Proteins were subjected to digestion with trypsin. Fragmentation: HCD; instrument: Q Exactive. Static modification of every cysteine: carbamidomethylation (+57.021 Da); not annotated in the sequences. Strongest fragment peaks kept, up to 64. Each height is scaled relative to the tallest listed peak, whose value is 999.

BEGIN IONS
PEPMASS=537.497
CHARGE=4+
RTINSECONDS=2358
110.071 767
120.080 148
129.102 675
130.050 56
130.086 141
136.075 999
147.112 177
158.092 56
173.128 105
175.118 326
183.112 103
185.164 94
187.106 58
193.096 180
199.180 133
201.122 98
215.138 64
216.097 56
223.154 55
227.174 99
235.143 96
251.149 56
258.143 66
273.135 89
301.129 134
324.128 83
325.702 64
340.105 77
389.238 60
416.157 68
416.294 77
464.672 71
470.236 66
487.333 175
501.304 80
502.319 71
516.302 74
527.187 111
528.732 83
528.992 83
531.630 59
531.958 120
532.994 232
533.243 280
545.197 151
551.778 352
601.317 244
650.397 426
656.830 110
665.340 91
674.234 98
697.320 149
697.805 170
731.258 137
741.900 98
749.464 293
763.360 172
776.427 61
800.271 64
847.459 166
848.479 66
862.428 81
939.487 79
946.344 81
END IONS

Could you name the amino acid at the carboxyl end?
K, that is, lysine.

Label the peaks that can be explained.
imm. H at 110.071; y1-H2O at 129.102; y1-NH3 at 130.086; imm. Y at 136.075; y1 at 147.112; int IL-CO at 199.180; int SQ at 216.097; int HI-CO at 223.154; int IL at 227.174; int HI at 251.149; y2-H2O at 258.143; a2 at 273.135; b2 at 301.129; int DAH at 324.128; y3 at 389.238; b3 at 416.157; b8-H2O++ at 464.672; y4 at 502.319; b4-H2O at 527.187; prec-H2O++++ at 532.994; prec-NH3++++ at 533.243; b4 at 545.197; y9++ at 551.778; y10++ at 601.317; y11-NH3++ at 656.830; y11++ at 665.340; b5 at 674.234; b6 at 731.258; b7-H2O at 800.271; y8 at 939.487; b8 at 946.344

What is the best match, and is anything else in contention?
HYN[Deamidated]EEGSQVYNDAHILEK (secure, 99%)

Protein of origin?
Protein polybromo-1 (PBRM1, Q86U86), residues 599 to 616.

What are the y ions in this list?
y1, y3, y4, y8, y9, y10 and y11.

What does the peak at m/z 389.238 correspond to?
The signal at m/z 389.238 corresponds to y3, namely the last 3 residues (LEK), charge 1+.